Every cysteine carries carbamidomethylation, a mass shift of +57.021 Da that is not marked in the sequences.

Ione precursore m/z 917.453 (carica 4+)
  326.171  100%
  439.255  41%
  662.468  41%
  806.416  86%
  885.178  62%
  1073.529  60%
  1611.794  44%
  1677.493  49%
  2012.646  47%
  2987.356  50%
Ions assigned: 1073.529 -> y(9), 1611.794 -> y(14), 806.416 -> y(14)^2, 326.171 -> b(3), 439.255 -> b(4)
Candidate peptides:
1. IPDLVTDENEKTNVEETQPVENVNNVNDDVRK, probability 60%
Observed mass: 3665.783 Da

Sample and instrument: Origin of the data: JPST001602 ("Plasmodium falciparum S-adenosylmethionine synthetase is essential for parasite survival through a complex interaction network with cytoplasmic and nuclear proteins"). Recorded for this sample: organism: Plasmodium falciparum; strain: NF54; extract: streptavidin pull-down of biotinylated proteins; method: nanoLC-MS/MS Orbitrap Exploris 480 DDA positive mode. Proteolytic enzyme: trypsin. Fragmentation mode: HCD.